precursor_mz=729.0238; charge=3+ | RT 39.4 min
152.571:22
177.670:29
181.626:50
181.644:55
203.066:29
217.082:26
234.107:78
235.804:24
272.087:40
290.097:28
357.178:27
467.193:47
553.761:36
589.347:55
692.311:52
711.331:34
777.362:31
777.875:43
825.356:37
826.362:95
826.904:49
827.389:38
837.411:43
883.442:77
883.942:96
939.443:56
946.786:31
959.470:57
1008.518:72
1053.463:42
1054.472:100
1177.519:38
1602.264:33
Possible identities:
* ANSGHPGAPLGM[Oxidation]APAAHVLWSQ (confidence 90%)
Precursor error: -1.8 ppm; Backbone bonds with an ion: 9 of 21; Protein match: Transketolase 1 (TKL1, P23254); Residues: 26-47; Protein's organism: Saccharomyces cerevisiae; Peptide ends: one end was not made by the enzyme; Order not fixed by the main ion series: A1-H5, P6-A8, P9-G11, P14-H17, S21-Q22
Peak annotations: 217.082 y2-17, 234.107 y2, 467.193 b5, 553.761 b12^2, 589.347 internal PAAHVL, 692.311 b8, 777.362 b17^2, 826.904 b18^2, 883.442 b19^2, 883.942 b19^2 13C, 959.470 b11, 1008.518 y9, 1177.519 b13

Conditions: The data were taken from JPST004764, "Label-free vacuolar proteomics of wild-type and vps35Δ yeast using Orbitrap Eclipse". This sample is of Saccharomyces cerevisiae origin. The sample: strain: BY4741; material: isolated vacuoles; genotype: wild type; time: stationary phase. Peptides were produced with trypsin as the protease. The instrument was Orbitrap Eclipse, and the fragmentation method was HCD.